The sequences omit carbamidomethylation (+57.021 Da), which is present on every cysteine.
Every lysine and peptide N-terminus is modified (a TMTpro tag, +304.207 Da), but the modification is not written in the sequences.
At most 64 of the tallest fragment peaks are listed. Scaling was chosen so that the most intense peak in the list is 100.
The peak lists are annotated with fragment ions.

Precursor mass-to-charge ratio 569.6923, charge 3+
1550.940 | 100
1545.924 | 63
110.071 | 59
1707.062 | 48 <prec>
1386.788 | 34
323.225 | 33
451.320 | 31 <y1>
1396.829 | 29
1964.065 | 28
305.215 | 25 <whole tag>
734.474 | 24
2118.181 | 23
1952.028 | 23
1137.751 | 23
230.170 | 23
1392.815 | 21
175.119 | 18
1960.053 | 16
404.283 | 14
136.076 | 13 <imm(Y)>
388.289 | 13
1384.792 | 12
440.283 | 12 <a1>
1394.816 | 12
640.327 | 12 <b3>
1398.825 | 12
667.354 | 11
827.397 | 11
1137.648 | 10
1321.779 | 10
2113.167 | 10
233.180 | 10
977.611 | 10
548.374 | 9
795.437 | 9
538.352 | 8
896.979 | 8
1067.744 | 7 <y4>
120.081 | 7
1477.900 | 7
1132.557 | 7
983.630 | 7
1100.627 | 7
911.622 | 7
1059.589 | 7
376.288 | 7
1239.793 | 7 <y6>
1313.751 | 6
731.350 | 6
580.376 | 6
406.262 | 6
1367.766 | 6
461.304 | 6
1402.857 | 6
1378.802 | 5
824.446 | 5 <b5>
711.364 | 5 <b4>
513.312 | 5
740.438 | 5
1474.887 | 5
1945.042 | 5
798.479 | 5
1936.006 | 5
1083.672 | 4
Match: YGDALKK (prob. 0.90)
Modifications: only the fixed ones; Theoretical neutral mass: 1706.0548 Da; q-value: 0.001; Source protein: RCG36843 (Naa16, A6HTY9); Residues: 501-507; Species: Rattus norvegicus; Precursor neutral mass: 1706.055 Da

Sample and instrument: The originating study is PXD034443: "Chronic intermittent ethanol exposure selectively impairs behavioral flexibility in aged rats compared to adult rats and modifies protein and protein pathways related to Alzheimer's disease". organism=Rattus norvegicus. Sample details: material: hippocampus; time: young adult (8 weeks old at start); tmt mix: ethanol gavage and water gavage rats; fraction: 13. Proteins were proteolysed with trypsin. The mass spectrometer used for acquisition was Q Exactive HF.